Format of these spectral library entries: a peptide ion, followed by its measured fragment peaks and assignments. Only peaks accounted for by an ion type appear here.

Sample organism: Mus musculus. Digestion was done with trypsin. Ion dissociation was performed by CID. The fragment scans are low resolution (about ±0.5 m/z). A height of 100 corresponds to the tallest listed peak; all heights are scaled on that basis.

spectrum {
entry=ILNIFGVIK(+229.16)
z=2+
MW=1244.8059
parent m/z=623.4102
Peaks
341.30:25 b3
376.37:80 y1
377.24:7 y1 isotope
426.33:15 a4
436.30:48 b4-H2O
437.19:8 b4-H2O isotope
454.31:24 b4
489.37:100 y2
490.23:12 y2 isotope
510.28:29 y7++
566.85:82 y8++
584.42:11 b5-NH3
588.46:26 y3
601.39:29 b5
614.44:35 precursor-H2O++
641.35:8 b6-NH3
645.45:73 y4
658.44:10 b6
740.49:72 b7-NH3
757.54:33 b7
792.59:73 y5
853.54:26 b8-NH3
870.59:42 b8
905.66:8 y6
1132.61:20 y8
}
How sure: secure, 99%

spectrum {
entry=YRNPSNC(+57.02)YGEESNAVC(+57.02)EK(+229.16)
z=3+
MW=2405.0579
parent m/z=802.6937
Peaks
376.28:16 y1
505.40:43 y2
506.22:13 y2 isotope
665.38:100 y3
666.45:51 y3 isotope
676.72:11 y10++ or b11-H2O++
686.06:24 b11++
757.93:21 y11++
764.43:49 y4
765.42:22 y4 isotope
822.24:97 b14++
835.60:14 y5
836.63:9 y5 isotope
871.74:96 b15++
949.51:10 y6
951.77:33 b16++
987.36:27 y15++
1016.37:38 b17++
1055.54:8 b8
1241.53:8 b10
}
How sure: secure, 99%